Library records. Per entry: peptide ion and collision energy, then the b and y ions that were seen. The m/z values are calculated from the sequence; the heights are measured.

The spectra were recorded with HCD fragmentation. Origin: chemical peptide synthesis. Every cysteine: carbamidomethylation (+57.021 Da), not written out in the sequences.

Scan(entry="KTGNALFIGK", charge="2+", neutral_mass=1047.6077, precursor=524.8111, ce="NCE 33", ions=[(147.11,26,"y1"),(204.13,100,"y2"),(230.15,7,"b2"),(287.17,3,"b3"),(293.17,1,"b6(2+)"),(317.22,37,"y3"),(401.21,3,"b4"),(464.29,34,"y4"),(472.25,11,"b5"),(577.37,11,"y5"),(585.34,25,"b6"),(648.41,9,"y6"),(732.40,39,"b7"),(762.45,5,"y7"),(819.47,41,"y8"),(845.49,14,"b8"),(902.51,12,"b9"),(920.52,54,"y9")])

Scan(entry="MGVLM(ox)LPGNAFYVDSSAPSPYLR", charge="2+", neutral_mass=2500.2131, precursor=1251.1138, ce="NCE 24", ions=[(175.12,9,"y1"),(288.14,12,"b3"),(401.22,6,"b4"),(548.26,41,"b5"),(548.32,12,"y4"),(635.35,3,"y5"),(661.34,81,"b6"),(732.40,53,"y6"),(758.39,6,"b7"),(803.44,16,"y7"),(890.47,6,"y8"),(920.95,19,"y17(2+)"),(929.46,3,"b9"),(977.51,25,"y9"),(1000.50,9,"b10"),(1051.01,12,"y19(2+)"),(1092.53,22,"y10"),(1107.55,6,"y20(2+)"),(1147.56,6,"b11"),(1191.60,19,"y11"),(1354.66,16,"y12"),(1409.70,6,"b13"),(1501.73,19,"y13"),(1524.72,3,"b14"),(1572.77,12,"y14"),(1686.81,6,"y15"),(1743.83,6,"y16"),(1769.82,6,"b17"),(1840.89,100,"y17"),(1953.97,12,"y18")])

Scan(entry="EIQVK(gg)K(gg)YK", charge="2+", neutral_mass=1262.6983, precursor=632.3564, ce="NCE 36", ions=[(147.11,31,"y1"),(243.13,8,"b2"),(310.18,34,"y2"),(371.19,16,"b3"),(552.31,100,"y3"),(794.45,95,"y4"),(893.52,57,"y5"),(1021.58,34,"y6")])

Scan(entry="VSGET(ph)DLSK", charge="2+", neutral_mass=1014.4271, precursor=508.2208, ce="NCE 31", ions=[(147.11,9,"y1"),(187.11,41,"b2"),(234.14,16,"y2"),(244.13,1,"b3"),(347.23,18,"y3"),(373.17,1,"b4"),(415.17,5,"y7(2+)"),(462.26,15,"y4"),(643.27,3,"y5"),(772.31,4,"y6"),(829.33,59,"y7"),(916.37,100,"y8")])

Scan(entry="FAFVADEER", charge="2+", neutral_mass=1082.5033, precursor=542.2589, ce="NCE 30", ions=[(175.12,9,"y1"),(219.11,53,"b2"),(304.16,8,"y2"),(359.67,2,"y6(2+)"),(366.18,27,"b3"),(433.20,19,"y3"),(465.25,2,"b4"),(548.23,18,"y4"),(619.27,100,"y5"),(718.34,52,"y6"),(865.41,61,"y7"),(936.44,16,"y8")])

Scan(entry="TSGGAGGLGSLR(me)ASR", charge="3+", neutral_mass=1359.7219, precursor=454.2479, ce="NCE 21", ions=[(189.09,15,"b2"),(303.13,1,"b4"),(374.17,2,"b5"),(380.72,2,"y7(2+)"),(465.78,4,"y9(2+)"),(494.29,24,"y10(2+)"),(529.81,7,"y11(2+)"),(558.32,13,"y12(2+)"),(586.83,100,"y13(2+)"),(630.34,18,"y14(2+)")])

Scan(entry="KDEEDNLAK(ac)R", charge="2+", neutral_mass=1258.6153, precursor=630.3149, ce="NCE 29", ions=[(175.12,16,"y1"),(244.13,16,"b2"),(345.22,9,"y2"),(373.17,9,"b3"),(416.26,25,"y3"),(502.21,5,"b4"),(529.35,13,"y4"),(617.24,17,"b5"),(643.39,41,"y5"),(731.28,2,"b6"),(758.42,32,"y6"),(844.37,5,"b7"),(887.46,32,"y7"),(915.41,7,"b8"),(1016.50,53,"y8"),(1085.51,5,"b9"),(1131.53,100,"y9")])

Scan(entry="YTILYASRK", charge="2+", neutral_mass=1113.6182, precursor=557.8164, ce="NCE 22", ions=[(147.11,8,"y1"),(265.12,38,"b2"),(303.21,3,"y2"),(369.22,5,"y6(2+)"),(378.20,28,"b3"),(390.25,12,"y3"),(425.76,75,"y7(2+)"),(461.28,37,"y4"),(476.28,25,"y8(2+)"),(484.76,5,"b8(2+)"),(491.29,24,"b4"),(624.35,100,"y5"),(654.35,6,"b5"),(725.39,2,"b6"),(737.43,67,"y6"),(850.51,35,"y7"),(951.56,4,"y8"),(968.52,7,"b8")])

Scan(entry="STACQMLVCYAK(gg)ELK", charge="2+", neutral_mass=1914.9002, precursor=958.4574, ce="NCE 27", ions=[(147.11,9,"y1"),(189.09,3,"b2"),(260.20,11,"y2"),(389.24,8,"y3"),(420.15,12,"b4"),(548.21,10,"b5"),(631.38,14,"y4"),(679.25,14,"b6"),(702.41,14,"y5"),(764.34,3,"b12(2+)"),(792.34,8,"b7"),(828.90,13,"y12(2+)"),(864.42,7,"y13(2+)"),(865.48,17,"y6"),(891.41,12,"b8"),(1025.51,100,"y7"),(1051.44,3,"b9"),(1124.58,75,"y8"),(1237.66,58,"y9"),(1368.70,42,"y10"),(1496.76,15,"y11")])

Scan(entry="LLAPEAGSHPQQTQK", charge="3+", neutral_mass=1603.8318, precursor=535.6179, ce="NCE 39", ions=[(147.11,19,"y1"),(227.18,100,"b2"),(275.17,8,"y2"),(298.21,5,"b3"),(365.20,12,"y6(2+)"),(376.22,16,"y3"),(433.73,6,"y7(2+)"),(487.26,9,"b10(2+)"),(504.28,11,"y4"),(505.75,7,"y9(2+)"),(541.27,28,"y10(2+)"),(605.79,15,"y11(2+)"),(615.32,6,"b12(2+)"),(654.32,28,"y12(2+)"),(689.84,8,"y13(2+)"),(729.39,97,"y6"),(866.45,7,"y7"),(953.48,7,"y8"),(1010.50,16,"y9"),(1081.54,17,"y10"),(1210.58,7,"y11")])